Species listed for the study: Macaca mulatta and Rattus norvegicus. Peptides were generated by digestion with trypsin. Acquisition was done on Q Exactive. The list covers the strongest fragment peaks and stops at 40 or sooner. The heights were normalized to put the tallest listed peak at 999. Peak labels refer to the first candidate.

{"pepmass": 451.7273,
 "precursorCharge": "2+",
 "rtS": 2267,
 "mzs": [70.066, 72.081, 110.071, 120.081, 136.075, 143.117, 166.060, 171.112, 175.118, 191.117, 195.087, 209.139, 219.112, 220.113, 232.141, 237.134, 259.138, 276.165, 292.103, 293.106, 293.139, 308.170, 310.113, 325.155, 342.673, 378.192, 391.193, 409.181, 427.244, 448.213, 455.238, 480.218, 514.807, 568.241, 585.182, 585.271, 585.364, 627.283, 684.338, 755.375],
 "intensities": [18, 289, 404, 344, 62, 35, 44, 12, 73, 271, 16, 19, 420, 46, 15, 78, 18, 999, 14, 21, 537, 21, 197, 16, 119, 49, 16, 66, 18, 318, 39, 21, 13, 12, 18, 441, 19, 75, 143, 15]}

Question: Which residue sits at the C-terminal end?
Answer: Arginine, R.

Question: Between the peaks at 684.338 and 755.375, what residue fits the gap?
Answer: The gap comes to 71.037. The residue that fits is alanine (A), residue mass 71.037.

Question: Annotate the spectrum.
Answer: 72.081 is imm. V, 110.071 is imm. H, 120.081 is imm. F, 143.117 is internal AV-CO, 171.112 is internal AV, 175.118 is y1, 191.117 is a2, 195.087 is internal HG, 209.139 is internal VH-CO, 219.112 is b2, 220.113 is b2 isotope, 237.134 is internal VH, 259.138 is y2-NH3, 276.165 is y2, 293.139 is y5++, 308.170 is internal AVH, 310.113 is internal HGD, 342.673 is y6++, 378.192 is y7++, 391.193 is y3, 409.181 is internal VHGD, 427.244 is a4, 448.213 is y4, 455.238 is b4, 568.241 is y5-NH3, 585.271 is y5, 627.283 is b6, 684.338 is y6, 755.375 is y7

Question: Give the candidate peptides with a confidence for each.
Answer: FAVHGDTR
Chance of being right: 0.99

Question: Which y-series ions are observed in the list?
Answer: y1, y2, y3, y4, y5, y6 and y7.

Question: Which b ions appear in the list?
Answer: b2, b4 and b6.

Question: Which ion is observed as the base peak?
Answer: The peak at m/z 276.165 is y2: the last 2 residues (TR), charge 1+.

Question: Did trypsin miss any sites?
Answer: Missed sites: 0.